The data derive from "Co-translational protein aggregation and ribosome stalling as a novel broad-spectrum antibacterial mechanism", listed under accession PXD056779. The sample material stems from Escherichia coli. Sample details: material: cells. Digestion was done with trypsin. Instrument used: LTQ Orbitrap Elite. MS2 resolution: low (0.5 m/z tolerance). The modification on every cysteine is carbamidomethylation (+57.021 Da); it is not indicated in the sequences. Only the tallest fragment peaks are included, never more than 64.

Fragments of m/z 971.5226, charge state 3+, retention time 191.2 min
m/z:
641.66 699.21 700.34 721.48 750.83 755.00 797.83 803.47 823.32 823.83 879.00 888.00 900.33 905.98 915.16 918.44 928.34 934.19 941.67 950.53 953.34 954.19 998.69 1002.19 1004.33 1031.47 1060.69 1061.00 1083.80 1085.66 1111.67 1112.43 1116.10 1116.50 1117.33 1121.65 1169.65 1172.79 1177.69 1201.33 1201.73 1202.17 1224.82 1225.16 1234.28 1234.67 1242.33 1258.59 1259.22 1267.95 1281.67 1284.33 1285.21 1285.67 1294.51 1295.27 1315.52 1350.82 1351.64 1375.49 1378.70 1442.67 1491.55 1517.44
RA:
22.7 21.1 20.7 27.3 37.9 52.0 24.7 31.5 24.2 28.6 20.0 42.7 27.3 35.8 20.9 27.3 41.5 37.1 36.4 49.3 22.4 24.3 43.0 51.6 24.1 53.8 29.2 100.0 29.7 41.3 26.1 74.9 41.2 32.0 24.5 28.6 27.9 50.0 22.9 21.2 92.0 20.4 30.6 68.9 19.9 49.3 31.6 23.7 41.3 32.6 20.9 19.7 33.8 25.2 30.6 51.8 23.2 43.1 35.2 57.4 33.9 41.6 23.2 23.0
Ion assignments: 803.47 -> y9, 918.44 -> y10, 1031.47 -> y11, 823.83 -> y16(2+), 1002.19 -> y20(2+), 1116.10 -> y22(2+), 1172.79 -> y23(2+), 1201.33 -> y24(2+), 1258.59 -> y25(2+), 1294.51 -> y26(2+), 1350.82 -> y27(2+), 934.19 -> y28(3+), 941.67 -> b18(2+), 1284.33 -> b25(2+), 1121.65 -> b12-H2O, 1111.67 -> a12
Putative peptide: LVLADGLIDASAQKPEM[+15.9949]IIDAATLTGAAK
Assignment confidence: high
PTMs: oxidation on M17
Molecular formula: C127H218N32O43S
Theoretical neutral mass: 2911.5576 Da
Precursor mass error: -4.0 ppm
Backbone bonds with an ion: 13 of 28
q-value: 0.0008
Protein: Peptidase B (pepB, P58473)
Organism: Escherichia coli